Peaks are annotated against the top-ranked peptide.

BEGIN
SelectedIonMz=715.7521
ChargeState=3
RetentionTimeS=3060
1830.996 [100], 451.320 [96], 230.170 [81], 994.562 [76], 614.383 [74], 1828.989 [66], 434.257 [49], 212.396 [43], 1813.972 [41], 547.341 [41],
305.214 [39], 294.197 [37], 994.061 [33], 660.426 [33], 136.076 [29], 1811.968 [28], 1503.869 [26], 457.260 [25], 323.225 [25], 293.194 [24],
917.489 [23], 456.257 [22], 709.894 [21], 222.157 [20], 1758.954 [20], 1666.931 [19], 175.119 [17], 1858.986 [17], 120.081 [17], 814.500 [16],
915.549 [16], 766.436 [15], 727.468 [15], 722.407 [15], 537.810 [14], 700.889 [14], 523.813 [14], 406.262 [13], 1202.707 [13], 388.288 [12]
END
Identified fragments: y1+ at 451.320, y2+ at 614.383, y3+ at 727.468, y4+ at 814.500, y5+ at 915.549, b1+ at 434.257, b2+ at 547.341, b3+ at 660.426, b6++ at 537.810, b10++ at 709.894, b11++ at 766.436, b10-H2O++ at 700.889, a1+ at 406.262, Imm-Y at 136.076, cleaved tag at 305.214
Top hit: [TMTpro]-ELIREEGVTSLYK[TMTpro]
Assignment confidence: confident
Other contenders: nothing close
PTMs: a TMTpro tag on the N-terminus and a TMTpro tag on K13
Molecular formula: C84[13C]14H163N19[15N]4O29
Calculated monoisotopic mass: 2144.2338 Da
Precursor error: +0.3 ppm
Cleavages seen: 9 of 12
Source protein: Mitochondrial carnitine/acylcarnitine carrier protein (Slc25a20, P97521)
Residues: 255-267
Species: Rattus norvegicus
Residues whose order the peaks leave open: R4-E6, G7-V8

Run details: Source organism: Rattus norvegicus. Recorded for this sample: material: whole brain. Protease used: trypsin. Instrument and fragmentation method: Orbitrap Fusion, HCD.